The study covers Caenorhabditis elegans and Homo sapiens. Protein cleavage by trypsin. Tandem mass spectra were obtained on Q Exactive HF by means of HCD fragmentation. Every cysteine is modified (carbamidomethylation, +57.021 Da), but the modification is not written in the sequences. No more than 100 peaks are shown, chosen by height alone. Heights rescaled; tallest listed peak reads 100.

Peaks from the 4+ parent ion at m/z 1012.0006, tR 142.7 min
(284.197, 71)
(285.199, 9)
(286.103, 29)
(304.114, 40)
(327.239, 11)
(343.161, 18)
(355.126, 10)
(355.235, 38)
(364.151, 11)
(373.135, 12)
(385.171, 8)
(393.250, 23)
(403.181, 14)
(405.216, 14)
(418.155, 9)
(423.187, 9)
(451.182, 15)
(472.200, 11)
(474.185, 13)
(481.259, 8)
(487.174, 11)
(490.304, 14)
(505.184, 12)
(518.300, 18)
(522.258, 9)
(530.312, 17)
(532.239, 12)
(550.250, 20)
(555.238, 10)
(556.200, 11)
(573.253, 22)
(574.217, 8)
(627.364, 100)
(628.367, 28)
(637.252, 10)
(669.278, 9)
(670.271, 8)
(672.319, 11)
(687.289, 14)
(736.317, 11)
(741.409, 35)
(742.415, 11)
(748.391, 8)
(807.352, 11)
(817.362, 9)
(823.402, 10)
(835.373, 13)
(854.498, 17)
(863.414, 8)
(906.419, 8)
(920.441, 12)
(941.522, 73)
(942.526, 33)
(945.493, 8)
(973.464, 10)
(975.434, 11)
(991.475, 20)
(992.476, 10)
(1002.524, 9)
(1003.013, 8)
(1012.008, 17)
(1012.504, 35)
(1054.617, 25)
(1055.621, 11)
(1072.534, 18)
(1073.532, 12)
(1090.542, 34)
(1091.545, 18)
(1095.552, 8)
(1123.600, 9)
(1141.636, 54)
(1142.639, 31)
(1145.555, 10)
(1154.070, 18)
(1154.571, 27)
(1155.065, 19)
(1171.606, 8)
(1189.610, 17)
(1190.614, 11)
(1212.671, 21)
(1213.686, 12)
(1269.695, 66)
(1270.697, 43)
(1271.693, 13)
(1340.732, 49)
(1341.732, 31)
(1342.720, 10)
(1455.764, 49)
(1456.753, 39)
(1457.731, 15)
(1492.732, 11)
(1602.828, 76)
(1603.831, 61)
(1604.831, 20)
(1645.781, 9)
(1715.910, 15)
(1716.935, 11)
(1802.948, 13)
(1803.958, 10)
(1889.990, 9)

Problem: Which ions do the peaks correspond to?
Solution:
b3: 284.197
b3 isotope: 285.199
int. STD-H2O: 286.103
int. STD: 304.114
a4: 327.239
int. DQV: 343.161
int. EDQ-H2O: 355.126
b4: 355.235
int. TDF: 364.151
int. EDQ: 373.135
y3: 393.250
int. VSTD: 403.181
int. SDTN: 418.155
int. STDF: 451.182
int. TEDQ: 474.185
int. PHFV: 481.259
a5: 490.304
b5: 518.300
y4: 530.312
y5: 627.364
y5 isotope: 628.367
y6: 741.409
y6 isotope: 742.415
b7: 748.391
y7: 854.498
b8: 863.414
y8: 941.522
y8 isotope: 942.526
y18^2: 945.493
b9-H2O: 973.464
b9: 991.475
b9 isotope: 992.476
y19^2: 1002.524
y9: 1054.617
y9 isotope: 1055.621
b10-H2O: 1072.534
b10-H2O isotope: 1073.532
b10: 1090.542
b10 isotope: 1091.545
y10: 1141.636
y10 isotope: 1142.639
y22-NH3^2: 1145.555
y22^2: 1154.070
y22^2 isotope: 1154.571
y22^2 2nd isotope: 1155.065
b11-H2O: 1171.606
b11: 1189.610
b11 isotope: 1190.614
y11: 1212.671
y12: 1269.695
y12 isotope: 1270.697
y12 2nd isotope: 1271.693
y13: 1340.732
y13 isotope: 1341.732
y14: 1455.764
b14: 1492.732
y15: 1602.828
y15 isotope: 1603.831
y15 2nd isotope: 1604.831
y16: 1715.910
y17: 1802.948
y17 isotope: 1803.958
y18: 1889.990

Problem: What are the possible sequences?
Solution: GILAYTEDQVVSTDFVSDTNSSIFDAGASISLNPHFVK
Reliability: 0.99

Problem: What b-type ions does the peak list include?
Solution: b3, b4, b5, b7, b8, b9, b10, b11 and b14.